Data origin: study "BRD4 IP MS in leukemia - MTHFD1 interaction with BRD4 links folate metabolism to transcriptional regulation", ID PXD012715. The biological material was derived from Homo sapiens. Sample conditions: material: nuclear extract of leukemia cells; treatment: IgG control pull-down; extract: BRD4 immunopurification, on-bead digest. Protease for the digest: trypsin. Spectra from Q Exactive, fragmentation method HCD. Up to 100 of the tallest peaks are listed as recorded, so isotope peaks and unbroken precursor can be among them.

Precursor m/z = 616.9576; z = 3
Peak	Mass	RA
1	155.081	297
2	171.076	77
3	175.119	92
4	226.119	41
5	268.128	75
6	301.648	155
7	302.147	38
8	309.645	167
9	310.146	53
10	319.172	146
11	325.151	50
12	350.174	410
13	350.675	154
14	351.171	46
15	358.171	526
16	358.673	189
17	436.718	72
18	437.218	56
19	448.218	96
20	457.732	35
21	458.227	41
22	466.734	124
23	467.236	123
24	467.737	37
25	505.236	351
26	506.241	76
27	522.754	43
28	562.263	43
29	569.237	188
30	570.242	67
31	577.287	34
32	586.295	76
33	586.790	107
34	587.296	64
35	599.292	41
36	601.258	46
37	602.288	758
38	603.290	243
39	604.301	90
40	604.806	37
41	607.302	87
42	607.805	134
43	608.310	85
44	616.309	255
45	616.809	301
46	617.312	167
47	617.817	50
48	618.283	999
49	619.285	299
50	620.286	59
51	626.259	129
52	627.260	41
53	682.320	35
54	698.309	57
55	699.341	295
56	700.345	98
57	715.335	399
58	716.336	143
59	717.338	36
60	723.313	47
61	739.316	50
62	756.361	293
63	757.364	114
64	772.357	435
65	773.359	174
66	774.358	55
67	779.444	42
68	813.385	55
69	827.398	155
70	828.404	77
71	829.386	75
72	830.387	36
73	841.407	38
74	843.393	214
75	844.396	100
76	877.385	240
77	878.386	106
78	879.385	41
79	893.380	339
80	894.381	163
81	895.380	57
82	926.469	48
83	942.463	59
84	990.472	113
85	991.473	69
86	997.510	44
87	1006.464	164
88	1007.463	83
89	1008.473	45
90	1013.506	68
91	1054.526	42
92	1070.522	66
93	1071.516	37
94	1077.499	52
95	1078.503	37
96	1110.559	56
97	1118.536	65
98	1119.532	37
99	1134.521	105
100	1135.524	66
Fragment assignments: 175.119 -> y1 +R | 319.172 -> y3 +SG | 448.218 -> y4 +E | 505.236 -> y5 +G | 602.288 -> y6 +P | 301.648 -> y6++ | 715.335 -> y7 +P(ox) | 358.171 -> y7++ | 772.357 -> y8 +G | 843.393 -> y9 +A | 1013.506 -> y11 +GL | 155.081 -> b2 +GP | 268.128 -> b3 +P(ox) | 325.151 -> b4 +G | 569.237 -> b6 +PM(ox) | 626.259 -> b7 +G | 723.313 -> b8 +P | 893.380 -> b10 +P(ox)G | 1006.464 -> b11 +L | 1077.499 -> b12 +A | 1134.521 -> b13 +G | 698.309 -> y7-NH3 | 562.263 -> b7-CH4SO | 829.386 -> b10-CH4SO | 942.463 -> b11-CH4SO | 1070.522 -> b13-CH4SO | 171.076 -> int. P(ox)G | 302.147 -> y6++ isotope | 358.673 -> y7++ isotope | 506.241 -> y5 isotope | 570.242 -> b6 isotope | 603.290 -> y6 isotope | 627.260 -> b7 isotope | 716.336 -> y7 isotope | 717.338 -> y7 2nd isotope | 773.359 -> y8 isotope | 774.358 -> y8 2nd isotope | 830.387 -> b10-CH4SO isotope | 844.396 -> y9 isotope | 894.381 -> b10 isotope | 895.380 -> b10 2nd isotope | 1007.463 -> b11 isotope | 1008.473 -> b11 2nd isotope | 1071.516 -> b13-CH4SO isotope | 1078.503 -> b12 isotope | 1135.524 -> b13 isotope
Candidates:
* GPP(ox)GPM(ox)GPP(ox)GLAGP(ox)PGESGR - less likely, 25%
* GPP(ox)GPM(ox)GPP(ox)GLAGPP(ox)GESGR - less likely, 15%
* GPP(ox)GP(ox)MGPP(ox)GLAGP(ox)PGESGR - less likely, 15%
* GPP(ox)GP(ox)MGPP(ox)GLAGPP(ox)GESGR - less likely, 10%
The peaks do not settle the modification site.
Measured neutral mass: 1847.851 Da